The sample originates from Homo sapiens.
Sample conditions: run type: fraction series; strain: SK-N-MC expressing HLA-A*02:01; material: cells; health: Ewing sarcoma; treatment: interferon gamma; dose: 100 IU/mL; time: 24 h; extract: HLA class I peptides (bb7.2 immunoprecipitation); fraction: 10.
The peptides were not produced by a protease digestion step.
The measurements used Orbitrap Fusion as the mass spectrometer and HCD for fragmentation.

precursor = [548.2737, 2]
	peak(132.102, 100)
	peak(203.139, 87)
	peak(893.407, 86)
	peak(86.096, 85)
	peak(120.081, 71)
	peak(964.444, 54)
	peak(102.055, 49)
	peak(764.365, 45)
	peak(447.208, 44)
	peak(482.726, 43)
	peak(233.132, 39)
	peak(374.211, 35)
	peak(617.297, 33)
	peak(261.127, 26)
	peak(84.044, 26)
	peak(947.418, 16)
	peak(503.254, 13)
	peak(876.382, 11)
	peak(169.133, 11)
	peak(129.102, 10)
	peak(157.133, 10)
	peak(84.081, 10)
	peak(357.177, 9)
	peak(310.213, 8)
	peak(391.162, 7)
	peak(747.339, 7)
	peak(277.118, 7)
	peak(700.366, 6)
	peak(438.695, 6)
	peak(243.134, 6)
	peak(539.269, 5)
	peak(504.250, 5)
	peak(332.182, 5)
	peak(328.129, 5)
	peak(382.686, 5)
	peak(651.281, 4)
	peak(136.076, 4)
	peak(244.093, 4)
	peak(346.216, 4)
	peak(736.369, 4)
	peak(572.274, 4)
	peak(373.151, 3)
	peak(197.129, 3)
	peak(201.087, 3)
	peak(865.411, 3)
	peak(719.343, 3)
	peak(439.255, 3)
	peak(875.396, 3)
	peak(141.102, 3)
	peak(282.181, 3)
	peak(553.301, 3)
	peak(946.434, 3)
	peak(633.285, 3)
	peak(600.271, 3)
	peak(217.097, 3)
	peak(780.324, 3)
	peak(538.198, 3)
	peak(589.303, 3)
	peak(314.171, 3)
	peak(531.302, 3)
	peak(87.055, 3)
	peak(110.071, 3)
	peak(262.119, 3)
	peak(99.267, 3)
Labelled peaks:
y1	132.102
y2	203.139
y3	332.182
b2	261.127
b3	374.211
b4	503.254
b5	617.297
b6	764.365
b7	893.407
b8	964.444
y3-H2O	314.171
b2-CH4SO	197.129
b3-CH4SO	310.213
b4-CH4SO	439.255
b5-CH4SO	553.301
b5-NH3	600.271
b6-CH4SO	700.366
b6-NH3	747.339
b7-H2O	875.396
b7-NH3	876.382
b8-H2O	946.434
b8-NH3	947.418
a2	233.132
a3	346.216
a5	589.303
a6	736.369
a7	865.411
precursor-H2O^2	539.269
int(EA)	201.087
int(IE)	243.134
int(EN)	244.093
int(NF)	262.119
int(FE)	277.118
int(IEN)	357.177
int(ENF-H2O)	373.151
int(ENF)	391.162
E-H2O immonium	84.044
L/I immonium	86.096
N immonium	87.055
E immonium	102.055
F immonium	120.081
Proposed peptides: {"M[Oxidation]IIENFEAL": "confident, 99%"}
Modifications: oxidation on M1
Theoretical neutral mass: 1094.5318 Da
Bonds covered: 7 of 8
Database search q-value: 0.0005
Protein: RNA-binding protein 26 (RBM26, Q5T8P6)
Residues: 5-13
Stretches of unproven order: M1-I2